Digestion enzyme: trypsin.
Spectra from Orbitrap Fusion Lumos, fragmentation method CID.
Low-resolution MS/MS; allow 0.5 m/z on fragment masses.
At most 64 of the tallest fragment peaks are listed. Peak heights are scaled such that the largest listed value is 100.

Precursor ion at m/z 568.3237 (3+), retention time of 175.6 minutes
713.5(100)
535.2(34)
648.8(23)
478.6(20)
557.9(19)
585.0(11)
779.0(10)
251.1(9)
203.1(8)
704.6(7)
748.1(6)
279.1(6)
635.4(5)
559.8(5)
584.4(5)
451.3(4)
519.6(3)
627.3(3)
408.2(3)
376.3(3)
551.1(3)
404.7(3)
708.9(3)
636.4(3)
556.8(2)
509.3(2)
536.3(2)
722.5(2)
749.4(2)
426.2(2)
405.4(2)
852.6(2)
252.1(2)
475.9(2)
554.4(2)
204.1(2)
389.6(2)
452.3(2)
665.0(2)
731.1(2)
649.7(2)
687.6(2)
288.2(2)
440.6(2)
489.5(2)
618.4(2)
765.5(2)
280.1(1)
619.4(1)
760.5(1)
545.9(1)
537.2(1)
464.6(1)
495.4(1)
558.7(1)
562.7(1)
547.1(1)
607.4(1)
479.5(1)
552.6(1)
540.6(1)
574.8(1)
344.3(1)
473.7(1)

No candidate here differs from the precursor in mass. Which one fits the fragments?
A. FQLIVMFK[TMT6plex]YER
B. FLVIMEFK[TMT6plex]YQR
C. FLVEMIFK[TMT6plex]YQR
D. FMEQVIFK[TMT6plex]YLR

The answer is FMEQVIFK[TMT6plex]YLR, option D.

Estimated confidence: 0.99
Peak labels: 451.3 y_3; 478.6 y_5²⁺; 535.2 y_6²⁺; 584.4 y_7²⁺; 648.8 y_8²⁺; 279.1 b_2; 408.2 b_3; 635.4 b_5; 251.1 a_2